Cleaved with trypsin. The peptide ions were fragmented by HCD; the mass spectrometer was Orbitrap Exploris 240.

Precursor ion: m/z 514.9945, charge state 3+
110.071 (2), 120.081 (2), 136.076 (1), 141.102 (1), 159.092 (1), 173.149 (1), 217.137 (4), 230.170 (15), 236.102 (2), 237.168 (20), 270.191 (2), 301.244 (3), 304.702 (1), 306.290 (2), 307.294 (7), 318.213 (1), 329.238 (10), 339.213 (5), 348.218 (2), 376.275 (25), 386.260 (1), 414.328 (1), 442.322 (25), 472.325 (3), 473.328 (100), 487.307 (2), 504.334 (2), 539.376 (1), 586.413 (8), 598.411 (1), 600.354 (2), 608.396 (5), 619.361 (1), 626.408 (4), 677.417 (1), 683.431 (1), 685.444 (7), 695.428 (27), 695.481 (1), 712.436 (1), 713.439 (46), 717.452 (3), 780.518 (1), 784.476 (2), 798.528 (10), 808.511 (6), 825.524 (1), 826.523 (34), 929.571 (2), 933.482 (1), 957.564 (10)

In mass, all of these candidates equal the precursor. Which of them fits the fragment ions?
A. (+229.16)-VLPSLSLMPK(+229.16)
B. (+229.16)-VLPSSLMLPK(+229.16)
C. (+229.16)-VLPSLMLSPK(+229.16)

B: (+229.16)-VLPSSLMLPK(+229.16).

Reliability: 99%
Ion assignments:
- 230.17: whole tag
- 237.17: y2^2+
- 301.24: a1
- 329.24: b1
- 376.28: y1
- 414.33: a2
- 442.32: b2
- 473.33: y2
- 539.38: b3
- 586.41: y3
- 598.41: a4
- 608.40: b4-18
- 626.41: b4
- 685.44: a5
- 695.43: b5-18
- 713.44: b5
- 717.45: y4
- 798.53: a6
- 808.51: b6-18
- 826.52: b6
- 929.57: a7
- 957.56: b7